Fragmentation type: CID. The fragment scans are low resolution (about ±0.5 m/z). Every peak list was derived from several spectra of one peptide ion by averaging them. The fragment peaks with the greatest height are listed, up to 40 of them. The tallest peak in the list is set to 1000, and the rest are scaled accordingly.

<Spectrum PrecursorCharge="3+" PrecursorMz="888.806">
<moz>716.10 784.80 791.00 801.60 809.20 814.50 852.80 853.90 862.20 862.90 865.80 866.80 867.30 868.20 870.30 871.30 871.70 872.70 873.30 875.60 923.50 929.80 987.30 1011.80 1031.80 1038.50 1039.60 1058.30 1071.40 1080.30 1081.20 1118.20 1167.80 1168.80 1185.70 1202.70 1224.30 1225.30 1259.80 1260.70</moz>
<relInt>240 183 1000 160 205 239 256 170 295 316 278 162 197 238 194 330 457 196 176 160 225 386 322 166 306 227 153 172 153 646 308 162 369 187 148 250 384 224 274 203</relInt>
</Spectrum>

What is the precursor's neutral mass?
The expression (m/z − 1.00728) × 3 evaluates to 2663.396 Da.

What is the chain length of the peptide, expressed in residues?
23 residues in total.

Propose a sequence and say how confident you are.
Q[Gln->pyro-Glu]LAPIWDKLGETYKDHENIVIAK 99%

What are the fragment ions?
716.10 -> y12 2+, 809.20 -> y14 2+, 865.80 -> y15 2+, 871.70 -> b15 2+, 923.50 -> y8, 929.80 -> y16 2+, 987.30 -> y17 2+, 1038.50 -> y9, 1039.60 -> y9 13C, 1080.30 -> y18 2+, 1118.20 -> b19 2+, 1167.80 -> b20 2+, 1224.30 -> b21 2+, 1259.80 -> b22 2+

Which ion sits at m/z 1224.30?
m/z 1224.30 is due to b21 2+, that is, the first 21 residues (QLAPIWDKLGETYKDHENIVI), charge 2+.

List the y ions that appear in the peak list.
y8, y9, y12, y14, y15, y16, y17 and y18.

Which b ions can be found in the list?
b15, b19, b20, b21 and b22.

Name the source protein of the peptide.
Protein disulfide-isomerase (P4hb, P04785), residues 404 to 426.